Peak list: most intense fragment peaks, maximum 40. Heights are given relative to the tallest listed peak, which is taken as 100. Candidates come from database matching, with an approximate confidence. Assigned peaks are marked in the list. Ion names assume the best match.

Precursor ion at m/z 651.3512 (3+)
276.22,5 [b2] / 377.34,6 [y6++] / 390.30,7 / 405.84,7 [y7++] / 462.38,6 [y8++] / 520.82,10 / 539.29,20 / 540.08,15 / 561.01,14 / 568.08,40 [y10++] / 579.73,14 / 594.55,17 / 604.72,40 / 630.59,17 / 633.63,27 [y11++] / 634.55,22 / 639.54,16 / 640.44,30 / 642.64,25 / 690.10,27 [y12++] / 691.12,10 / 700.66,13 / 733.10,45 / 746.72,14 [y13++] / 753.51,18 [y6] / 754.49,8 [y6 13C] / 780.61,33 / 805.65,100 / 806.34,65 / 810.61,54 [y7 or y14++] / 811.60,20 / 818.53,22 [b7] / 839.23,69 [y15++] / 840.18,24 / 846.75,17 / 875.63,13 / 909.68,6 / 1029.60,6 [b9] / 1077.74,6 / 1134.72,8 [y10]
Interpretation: FKGQILMPNIGYGSNK(cam)K 0.60 or FKGQILMPNIGYGSNKK(cam) 0.05
The site of the modification is ambiguous.
Observed mass: 1951.032 Da

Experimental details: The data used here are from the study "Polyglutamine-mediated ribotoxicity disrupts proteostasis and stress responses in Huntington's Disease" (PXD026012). Organisms in this study: Homo sapiens and Mus musculus. Conditions of this sample: method: CID, ion trap MS/MS peak list (MaxQuant). The proteins underwent trypsin digestion. Low-resolution MS/MS; allow 0.5 m/z on fragment masses.